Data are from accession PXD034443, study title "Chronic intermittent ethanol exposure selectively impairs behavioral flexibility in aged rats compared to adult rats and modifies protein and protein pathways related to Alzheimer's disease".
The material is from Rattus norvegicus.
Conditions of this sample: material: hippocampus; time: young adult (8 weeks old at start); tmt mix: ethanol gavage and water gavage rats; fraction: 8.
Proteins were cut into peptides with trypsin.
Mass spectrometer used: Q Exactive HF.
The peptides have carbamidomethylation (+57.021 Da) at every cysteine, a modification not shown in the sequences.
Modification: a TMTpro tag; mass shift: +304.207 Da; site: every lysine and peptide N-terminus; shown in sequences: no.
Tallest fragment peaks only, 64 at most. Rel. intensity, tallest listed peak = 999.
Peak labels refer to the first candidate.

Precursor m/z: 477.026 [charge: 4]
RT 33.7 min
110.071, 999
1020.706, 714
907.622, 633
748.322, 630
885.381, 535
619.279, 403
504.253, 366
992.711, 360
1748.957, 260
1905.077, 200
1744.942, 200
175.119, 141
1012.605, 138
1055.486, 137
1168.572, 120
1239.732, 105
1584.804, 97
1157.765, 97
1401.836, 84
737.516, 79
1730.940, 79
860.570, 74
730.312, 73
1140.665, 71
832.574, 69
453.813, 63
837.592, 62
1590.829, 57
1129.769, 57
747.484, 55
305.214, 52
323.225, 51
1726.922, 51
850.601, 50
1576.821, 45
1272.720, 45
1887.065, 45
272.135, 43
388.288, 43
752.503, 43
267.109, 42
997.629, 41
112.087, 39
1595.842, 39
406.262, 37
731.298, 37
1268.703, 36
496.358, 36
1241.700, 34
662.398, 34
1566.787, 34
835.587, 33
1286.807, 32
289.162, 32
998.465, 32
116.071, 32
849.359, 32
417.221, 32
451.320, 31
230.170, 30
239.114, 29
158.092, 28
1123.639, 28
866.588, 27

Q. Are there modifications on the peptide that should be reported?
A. No.

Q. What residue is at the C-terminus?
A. Arginine, R.

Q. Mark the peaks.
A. 175.119 y1, 289.162 y2, 417.221 y3, 504.253 y4, 619.279 y5, 748.322 y6, 885.381 y7, 998.465 y8, 1055.486 y9, 1168.572 y10, 737.516 b1, 850.601 b2, 907.622 b3, 1020.706 b4, 1157.765 b5, 1286.807 b6, 1401.836 b7, 158.092 y1-NH3, 272.135 y2-NH3, 730.312 y6-H2O, 731.298 y6-NH3, 992.711 a4, 1129.769 a5, 1905.077 p, 239.114 int. HE-CO, 267.109 int. HE, 110.071 immonium H, 112.087 immonium R-NH3, 305.214 tag ion

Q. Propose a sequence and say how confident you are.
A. KLGIHEDSQNR, 0.99

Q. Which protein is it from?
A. Heat shock protein HSP 90-alpha (Hsp90aa1, P82995), residues 447 to 457 (shared; other genes: 2).

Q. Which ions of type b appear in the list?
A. b1, b2, b3, b4, b5, b6 and b7.